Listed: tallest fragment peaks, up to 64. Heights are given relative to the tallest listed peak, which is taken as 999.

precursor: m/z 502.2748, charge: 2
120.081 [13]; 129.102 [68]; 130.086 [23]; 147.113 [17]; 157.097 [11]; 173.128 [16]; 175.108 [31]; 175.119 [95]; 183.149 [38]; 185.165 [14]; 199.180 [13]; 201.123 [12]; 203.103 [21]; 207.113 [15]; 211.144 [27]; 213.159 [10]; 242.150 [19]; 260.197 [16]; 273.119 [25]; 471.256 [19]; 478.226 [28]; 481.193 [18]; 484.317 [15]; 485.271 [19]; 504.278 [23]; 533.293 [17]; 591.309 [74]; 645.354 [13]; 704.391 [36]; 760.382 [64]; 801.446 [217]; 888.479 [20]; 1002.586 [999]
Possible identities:
1) TTPLLSSER, probability 99%
Theoretical neutral mass: 1002.5346 Da
Matched intensity: 25%
Bonds covered: 5 of 8
Neutral mass: 1002.535 Da
Order not shown by the fragments: S6-E8
Assigned peaks:
175.108 → a2+
175.119 → y1+
203.103 → b2+
478.226 → y4+
591.309 → y5+
704.391 → y6+
801.446 → y7+

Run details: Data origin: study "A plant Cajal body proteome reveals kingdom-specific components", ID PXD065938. Species of origin: Nicotiana benthamiana. Proteins were subjected to digestion with trypsin. Multiply charged fragments may be listed at their singly charged m/z, since the data were charge-deconvoluted.